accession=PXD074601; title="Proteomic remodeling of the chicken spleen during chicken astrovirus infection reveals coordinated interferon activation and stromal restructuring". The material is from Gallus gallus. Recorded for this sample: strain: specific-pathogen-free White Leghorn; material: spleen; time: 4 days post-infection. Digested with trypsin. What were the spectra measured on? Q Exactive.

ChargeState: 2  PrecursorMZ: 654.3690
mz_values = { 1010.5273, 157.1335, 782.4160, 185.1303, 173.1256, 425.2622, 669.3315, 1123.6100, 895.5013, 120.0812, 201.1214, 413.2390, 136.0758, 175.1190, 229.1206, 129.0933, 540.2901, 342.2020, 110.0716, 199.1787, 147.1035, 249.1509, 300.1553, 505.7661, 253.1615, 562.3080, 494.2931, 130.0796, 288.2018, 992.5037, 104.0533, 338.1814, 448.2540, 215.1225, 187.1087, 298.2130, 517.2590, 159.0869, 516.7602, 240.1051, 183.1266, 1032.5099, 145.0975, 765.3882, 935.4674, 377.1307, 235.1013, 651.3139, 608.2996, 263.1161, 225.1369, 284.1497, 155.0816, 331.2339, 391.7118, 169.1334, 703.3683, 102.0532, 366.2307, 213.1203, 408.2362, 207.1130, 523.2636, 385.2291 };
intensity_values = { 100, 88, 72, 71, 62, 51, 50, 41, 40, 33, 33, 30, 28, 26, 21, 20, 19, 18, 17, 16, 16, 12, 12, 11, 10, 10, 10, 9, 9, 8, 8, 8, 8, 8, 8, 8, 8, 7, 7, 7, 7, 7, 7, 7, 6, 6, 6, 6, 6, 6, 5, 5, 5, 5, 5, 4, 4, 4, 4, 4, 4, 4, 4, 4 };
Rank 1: ALIDLLEDHLR
Probability correct: 0.99
Mods: none
Molecular formula: C58H98N16O18
Monoisotopic mass: 1306.7245 Da
Precursor error: -0.8 ppm
Bonds covered: 9 of 10
Protein's organism: Gallus gallus
Stretches of unproven order: A1-L2
Fragment matches:
ion	m/z
imm(H)	110.0716
a2	157.1335
y1	175.1190
b2	185.1303
internal ID-CO	201.1214
internal ID	229.1206
y2	288.2018
b3	298.2130
internal LID	342.2020
y6^2	391.7118
y3-NH3	408.2362
b4	413.2390
y3	425.2622
y7^2	448.2540
y8^2	505.7661
y4-NH3	523.2636
y4	540.2901
y9^2	562.3080
y5	669.3315
y6-NH3	765.3882
y6	782.4160
y7	895.5013
y8	1010.5273
y9	1123.6100